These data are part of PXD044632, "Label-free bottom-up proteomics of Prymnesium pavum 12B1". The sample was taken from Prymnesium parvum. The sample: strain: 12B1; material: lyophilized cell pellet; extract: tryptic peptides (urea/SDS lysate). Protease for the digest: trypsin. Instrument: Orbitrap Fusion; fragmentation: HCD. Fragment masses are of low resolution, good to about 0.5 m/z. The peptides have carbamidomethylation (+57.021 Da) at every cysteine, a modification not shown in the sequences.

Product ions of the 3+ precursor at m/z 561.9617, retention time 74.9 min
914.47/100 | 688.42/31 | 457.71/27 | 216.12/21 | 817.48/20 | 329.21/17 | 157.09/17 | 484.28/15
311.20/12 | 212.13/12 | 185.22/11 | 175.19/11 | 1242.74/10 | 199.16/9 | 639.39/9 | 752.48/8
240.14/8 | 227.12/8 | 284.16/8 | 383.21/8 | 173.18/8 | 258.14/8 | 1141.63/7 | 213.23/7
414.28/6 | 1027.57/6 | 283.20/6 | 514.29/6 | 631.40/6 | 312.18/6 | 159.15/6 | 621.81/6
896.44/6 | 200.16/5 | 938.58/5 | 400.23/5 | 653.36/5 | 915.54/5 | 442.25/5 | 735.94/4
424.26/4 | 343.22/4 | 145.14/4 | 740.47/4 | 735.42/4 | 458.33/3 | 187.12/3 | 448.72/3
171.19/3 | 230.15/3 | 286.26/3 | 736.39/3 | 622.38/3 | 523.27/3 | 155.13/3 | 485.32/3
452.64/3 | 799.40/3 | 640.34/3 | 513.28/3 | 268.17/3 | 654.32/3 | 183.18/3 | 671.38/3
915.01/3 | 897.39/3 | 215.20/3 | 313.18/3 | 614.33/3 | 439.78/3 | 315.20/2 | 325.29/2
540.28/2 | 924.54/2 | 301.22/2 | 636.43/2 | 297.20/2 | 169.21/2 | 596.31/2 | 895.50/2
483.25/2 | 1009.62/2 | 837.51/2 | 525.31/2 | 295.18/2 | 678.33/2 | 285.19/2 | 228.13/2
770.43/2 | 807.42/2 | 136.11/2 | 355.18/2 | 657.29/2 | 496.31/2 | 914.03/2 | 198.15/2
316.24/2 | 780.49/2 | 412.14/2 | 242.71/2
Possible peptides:
  VGTAITNLPEGFTAHR 99%
PTMs: none; Error: -6.4 ppm; Cleavages seen: 12 of 15; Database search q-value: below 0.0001; Neutral mass: 1682.863 Da
Fragment annotation: 157.09: b2 or y1-18, 175.19: y1, 230.15: a3, 240.14: b3-18, 258.14: b3, 295.18: y2-17, 311.20: b4-18, 329.21: b4, 383.21: y3, 424.26: b5-18, 442.25: b5, 457.71: y8(2+), 484.28: y4, 485.32: y4 13C, 514.29: y9(2+), 525.31: b6-18, 614.33: y5-17, 621.81: y11(2+), 631.40: y5, 639.39: b7-18, 657.29: b7, 671.38: y6-17, 688.42: y6, 752.48: b8-18, 770.43: b8, 799.40: y7-18, 817.48: y7, 914.47: y8, 1027.57: y9, 1141.63: y10, 1242.74: y11